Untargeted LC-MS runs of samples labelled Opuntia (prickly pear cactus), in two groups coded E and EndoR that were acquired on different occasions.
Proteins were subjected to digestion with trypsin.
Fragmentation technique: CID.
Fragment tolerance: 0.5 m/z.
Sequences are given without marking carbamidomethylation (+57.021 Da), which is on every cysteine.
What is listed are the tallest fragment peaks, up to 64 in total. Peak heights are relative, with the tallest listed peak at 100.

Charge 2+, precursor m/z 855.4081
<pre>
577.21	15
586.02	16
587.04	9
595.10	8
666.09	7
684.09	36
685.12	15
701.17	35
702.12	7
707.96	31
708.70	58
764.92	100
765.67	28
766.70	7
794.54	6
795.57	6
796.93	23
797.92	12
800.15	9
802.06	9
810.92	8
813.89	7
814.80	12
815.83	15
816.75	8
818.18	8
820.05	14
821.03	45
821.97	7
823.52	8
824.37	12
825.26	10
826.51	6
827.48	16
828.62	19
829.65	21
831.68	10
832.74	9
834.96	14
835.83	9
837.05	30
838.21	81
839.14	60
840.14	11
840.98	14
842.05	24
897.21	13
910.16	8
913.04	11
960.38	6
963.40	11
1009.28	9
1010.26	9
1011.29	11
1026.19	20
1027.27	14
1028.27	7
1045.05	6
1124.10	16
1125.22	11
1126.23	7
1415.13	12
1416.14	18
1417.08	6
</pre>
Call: WGENVDPVFEELLY [probable]
Mods: none
Calculated mass: 1708.7985 Da
Precursor error: +1.9 ppm
Matched intensity: 14%
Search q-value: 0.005
Residues the ladder does not order: W1-V5, P7-V8, E10-Y14
Peak assignments:
<pre>
577.21	15 <unknown>
586.02	16 <b5+>
587.04	9 <unknown>
595.10	8 <unknown>
666.09	7 <y5+>
684.09	36 <b6-NH3+>
685.12	15 <b6-NH3+ isotope>
701.17	35 <b6+>
702.12	7 <b6+ isotope>
707.96	31 <unknown>
708.70	58 <unknown>
764.92	100 <unknown>
765.67	28 <unknown>
766.70	7 <unknown>
794.54	6 <unknown>
795.57	6 <unknown>
796.93	23 <unknown>
797.92	12 <unknown>
800.15	9 <unknown>
802.06	9 <unknown>
810.92	8 <unknown>
813.89	7 <unknown>
814.80	12 <unknown>
815.83	15 <unknown>
816.75	8 <unknown>
818.18	8 <unknown>
820.05	14 <unknown>
821.03	45 <unknown>
821.97	7 <unknown>
823.52	8 <unknown>
824.37	12 <unknown>
825.26	10 <unknown>
826.51	6 <unknown>
827.48	16 <unknown>
828.62	19 <unknown>
829.65	21 <unknown>
831.68	10 <unknown>
832.74	9 <unknown>
834.96	14 <unknown>
835.83	9 <unknown>
837.05	30 <unknown>
838.21	81 <unknown>
839.14	60 <unknown>
840.14	11 <unknown>
840.98	14 <unknown>
842.05	24 <unknown>
897.21	13 <b8+>
910.16	8 <unknown>
913.04	11 <unknown>
960.38	6 <unknown>
963.40	11 <unknown>
1009.28	9 <y8+>
1010.26	9 <unknown>
1011.29	11 <unknown>
1026.19	20 <b9-H2O+>
1027.27	14 <unknown>
1028.27	7 <unknown>
1045.05	6 <unknown>
1124.10	16 <unknown>
1125.22	11 <unknown>
1126.23	7 <unknown>
1415.13	12 <unknown>
1416.14	18 <unknown>
1417.08	6 <unknown>
</pre>